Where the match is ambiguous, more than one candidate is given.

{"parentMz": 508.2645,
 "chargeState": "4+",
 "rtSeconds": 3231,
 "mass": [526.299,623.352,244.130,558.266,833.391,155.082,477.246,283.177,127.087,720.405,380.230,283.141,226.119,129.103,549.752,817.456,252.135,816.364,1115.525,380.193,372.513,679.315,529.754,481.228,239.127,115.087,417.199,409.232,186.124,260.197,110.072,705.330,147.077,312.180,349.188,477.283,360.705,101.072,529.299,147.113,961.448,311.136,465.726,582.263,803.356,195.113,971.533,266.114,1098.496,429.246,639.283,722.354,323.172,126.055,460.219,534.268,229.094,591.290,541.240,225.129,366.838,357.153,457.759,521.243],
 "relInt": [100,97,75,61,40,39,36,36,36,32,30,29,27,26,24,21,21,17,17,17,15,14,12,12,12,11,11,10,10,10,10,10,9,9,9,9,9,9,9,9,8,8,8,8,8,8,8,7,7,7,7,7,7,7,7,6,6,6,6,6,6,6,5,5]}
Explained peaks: [(147.113, "y1+ +K"), (429.246, "y4+ +GQP"), (526.299, "y5+ +P"), (623.352, "y6+ +P"), (312.180, "y6++"), (720.405, "y7+ +P"), (360.705, "y7++"), (817.456, "y8+ +P"), (409.232, "y8++"), (457.759, "y9++ +P"), (971.533, "y10+ +G"), (229.094, "b3+ +NGG"), (357.153, "b4+ +Q"), (705.330, "b8+"), (833.391, "b9+ +Q"), (129.103, "y1-H2O+"), (816.364, "b9-NH3+"), (252.135, "int. PPG"), (283.141, "int. GQP"), (283.177, "int. PKG"), (323.172, "int. QPP"), (349.188, "int. PPPG"), (380.193, "int. GQPP"), (380.230, "int. PKGP"), (477.246, "int. PPPGQ"), (477.283, "int. PKGPP"), (101.072, "imm. Q")]
Proposed peptides: {"NGGQPPPGQPKGPPPPPGQPK with an M+1 precursor": "55%", "NGGQPPPGQ[Deamidated]PKGPPPPPGQPK": "30%"}
The 1 Da shift has two readings: isotope or deamidation.

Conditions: The sample derives from Homo sapiens. Sample conditions: material: stimulated saliva; extract: LysC and trypsin digest; method: nano-LC C18 reversed phase, Q Exactive HF, top12 DDA HCD. Fragment ions were generated by HCD.